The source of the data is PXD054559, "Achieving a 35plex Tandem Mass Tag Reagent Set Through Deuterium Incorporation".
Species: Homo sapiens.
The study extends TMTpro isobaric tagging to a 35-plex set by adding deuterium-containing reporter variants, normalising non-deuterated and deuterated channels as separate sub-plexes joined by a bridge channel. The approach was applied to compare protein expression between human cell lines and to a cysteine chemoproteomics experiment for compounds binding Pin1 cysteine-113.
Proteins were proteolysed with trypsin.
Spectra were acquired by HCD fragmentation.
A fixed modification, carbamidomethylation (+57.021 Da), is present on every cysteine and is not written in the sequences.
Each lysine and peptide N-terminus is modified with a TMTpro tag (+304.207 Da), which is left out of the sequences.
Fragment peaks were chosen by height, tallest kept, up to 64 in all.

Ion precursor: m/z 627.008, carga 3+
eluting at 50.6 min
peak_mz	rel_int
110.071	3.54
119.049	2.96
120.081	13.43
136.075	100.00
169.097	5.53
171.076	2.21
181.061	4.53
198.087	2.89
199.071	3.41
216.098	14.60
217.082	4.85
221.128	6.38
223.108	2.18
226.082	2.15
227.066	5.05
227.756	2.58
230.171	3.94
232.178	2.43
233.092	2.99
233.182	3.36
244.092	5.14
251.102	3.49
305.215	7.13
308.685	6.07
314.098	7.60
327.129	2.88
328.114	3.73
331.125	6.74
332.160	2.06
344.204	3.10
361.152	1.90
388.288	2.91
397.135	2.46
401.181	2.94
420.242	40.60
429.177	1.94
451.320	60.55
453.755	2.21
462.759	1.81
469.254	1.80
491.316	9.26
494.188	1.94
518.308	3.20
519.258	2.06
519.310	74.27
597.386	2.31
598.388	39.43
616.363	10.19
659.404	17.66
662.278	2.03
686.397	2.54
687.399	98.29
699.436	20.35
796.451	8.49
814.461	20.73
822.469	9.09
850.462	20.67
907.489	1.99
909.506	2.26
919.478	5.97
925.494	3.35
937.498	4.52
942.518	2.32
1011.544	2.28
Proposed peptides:
- DVPAYSQDTFK (prob. 99%)
Molecular formula: C73[13C]14H133N15[15N]4O26; Calculated mass: 1878.0020 Da; Explained intensity: 87%; Backbone bonds with an ion: 10 of 10; Protein's organism: Homo sapiens; Observed mass: 1878.002 Da; Residues the ladder does not order: none
Assigned peaks: 136.075 -> imm(Y), 687.399 -> b4, 519.310 -> b2, 451.320 -> y1, 420.242 -> b1, 598.388 -> y2, 814.461 -> y4, 850.462 -> b5, 699.436 -> y3, 659.404 -> a4, 216.098 -> internal SQ, 120.081 -> imm(F), 616.363 -> b3, 491.316 -> a2, 822.469 -> a5, 796.451 -> y4-H2O, 305.215 -> tag ion, 331.125 -> internal SQD, 919.478 -> b6-H2O, 169.097 -> internal PA, 244.092 -> internal QD, 217.082 -> internal DT, 937.498 -> b6, 251.102 -> internal YS, 199.071 -> internal DT-H2O, 925.494 -> y5-NH3, 233.092 -> internal YS-H2O, 198.087 -> internal SQ-H2O, 942.518 -> y5, 1011.544 -> y6-H2O, 909.506 -> a6, 223.108 -> internal YS-CO, 332.160 -> internal PAY, 662.278 -> internal PAYSQD, 494.188 -> internal YSQD, 462.759 -> y5-H2O²⁺